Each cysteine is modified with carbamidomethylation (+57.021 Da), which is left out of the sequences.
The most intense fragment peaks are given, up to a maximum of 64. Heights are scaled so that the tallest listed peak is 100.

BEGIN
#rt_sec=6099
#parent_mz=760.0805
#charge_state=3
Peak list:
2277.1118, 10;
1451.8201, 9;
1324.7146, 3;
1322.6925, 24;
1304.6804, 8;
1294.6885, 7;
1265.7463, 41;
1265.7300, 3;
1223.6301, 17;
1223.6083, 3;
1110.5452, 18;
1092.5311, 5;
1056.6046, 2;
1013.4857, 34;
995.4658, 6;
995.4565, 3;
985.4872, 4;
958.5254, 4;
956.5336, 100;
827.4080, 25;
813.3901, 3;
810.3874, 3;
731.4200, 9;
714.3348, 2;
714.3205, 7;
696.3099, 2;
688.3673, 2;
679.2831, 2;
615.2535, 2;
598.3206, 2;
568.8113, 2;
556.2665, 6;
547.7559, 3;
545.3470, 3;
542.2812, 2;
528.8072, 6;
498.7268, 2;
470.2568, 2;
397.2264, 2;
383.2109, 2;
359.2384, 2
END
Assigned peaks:
- y3, 359.2384
- y5, 545.3470
- y6, 731.4200
- y8, 956.5336
- y11, 1265.7300
- y12, 1451.8201
- b5, 615.2535
- b6, 714.3205
- b7, 827.4080
- b8, 1013.4857
- b9, 1110.5452
- b10, 1223.6301
- b11, 1322.6925
- y8-NH3++, 470.2568
- b6-H2O, 696.3099
- b7-NH3, 810.3874
- b8-H2O, 995.4658
- b8-NH3++, 498.7268
- b9-H2O, 1092.5311
- b11-H2O, 1304.6804
- a8, 985.4872
- IWP internal, 397.2264
Best candidate: QHDFSVIWPLVPQWSVLAR [confident, 99%]
Modified residues: none | Formula: C109H160N28O26 | Calculated mass: 2277.2059 Da | Bond coverage: 10 of 18 | Residues whose order the peaks leave open: Q1-S5, P12-Q13, S15-V16, L17-R19

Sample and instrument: Proteins extracted in SDT buffer at 95°C, FASP digestion with trypsin, peptides extracted with formic acid/acetonitrile into PEG-preloaded vials; nanoLC (RSLC, 2-column, 108 min) DDA on timsTOF HT. Proteins were proteolysed with trypsin. Instrument | timsTOF HT.